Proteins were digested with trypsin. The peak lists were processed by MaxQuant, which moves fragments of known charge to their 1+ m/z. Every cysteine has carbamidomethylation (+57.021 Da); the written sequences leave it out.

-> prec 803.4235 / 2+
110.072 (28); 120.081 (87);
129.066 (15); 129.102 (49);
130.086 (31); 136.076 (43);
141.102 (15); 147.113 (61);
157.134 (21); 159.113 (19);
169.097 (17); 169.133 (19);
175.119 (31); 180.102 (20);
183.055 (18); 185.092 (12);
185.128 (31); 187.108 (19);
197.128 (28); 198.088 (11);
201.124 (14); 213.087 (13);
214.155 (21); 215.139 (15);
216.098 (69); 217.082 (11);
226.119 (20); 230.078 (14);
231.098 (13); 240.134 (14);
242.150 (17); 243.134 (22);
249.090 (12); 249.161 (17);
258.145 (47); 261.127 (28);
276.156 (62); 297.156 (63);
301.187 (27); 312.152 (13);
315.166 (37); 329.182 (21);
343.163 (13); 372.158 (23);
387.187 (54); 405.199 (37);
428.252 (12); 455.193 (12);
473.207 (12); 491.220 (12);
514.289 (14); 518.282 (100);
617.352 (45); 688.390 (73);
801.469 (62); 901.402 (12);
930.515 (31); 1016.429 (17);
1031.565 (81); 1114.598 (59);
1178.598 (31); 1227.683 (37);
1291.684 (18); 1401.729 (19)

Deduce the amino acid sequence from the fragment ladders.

With m/z 803.4235 and charge 2+, the precursor has a neutral mass of 1604.832 Da.

y ions in order from the C-terminus, measured from water plus a proton (19.018):
y1 147.113: +128.095 = K
y2 276.156: +129.043 = E
y3 405.199: +129.043 = E
y4 518.282: +113.083 = L/I
y5 617.352: +99.070 = V
y6 688.390: +71.038 = A
y7 801.469: +113.079 = L/I
y8 930.515: +129.046 = E
y9 1031.565: +101.050 = T
y10 1178.598: +147.033 = M(+15.99)
y11 1291.684: +113.086 = L/I
How far from the last y ion to MH+? 314.16 = tentatively K + W, or Q + W, order unknown

b series, N-terminal residue first, counted from a proton (1.007):
b2 187.108: +186.101 = tentatively S + V, order unknown
b3 315.166: +128.058 = Q
b4 428.252: +113.086 = L/I

These singly charged ions give only part of the sequence: {186.101}QLM[Oxidation]TELAVLEEK. L is written for L/I.

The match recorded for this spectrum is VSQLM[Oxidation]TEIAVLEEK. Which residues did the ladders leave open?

Gap 186.101 -> VS (186.100)
Peptide mass: 1604.833 Da (calculated).

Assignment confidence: 99%
Labelled peaks: 129.102 y1-H2O, 130.086 y1-NH3, 147.113 y1, 157.134 int(IA-CO), 159.113 a2, 169.097 b2-H2O, 185.128 int(IA), 187.108 b2, 198.088 int(SQ-H2O), 213.087 int(TE-H2O), 214.155 int(QL-CO), 215.139 int(EI-CO), 216.098 int(SQ), 231.098 int(TE), 242.150 int(QL), 243.134 int(EI), 249.090 int(M[Oxidation]T), 258.145 y2-H2O, 261.127 int(LM[Oxidation]), 276.156 y2, 297.156 b3-H2O, 315.166 b3, 329.182 int(SQL), 387.187 y3-H2O, 405.199 y3, 428.252 b4, 491.220 int(LM[Oxidation]TE), 518.282 y4, 617.352 y5, 688.390 y6, 801.469 y7, 930.515 y8, 1031.565 y9, 1114.598 y10-CH4SO, 1178.598 y10, 1227.683 y11-CH4SO, 1291.684 y11, 1401.729 y12-H2O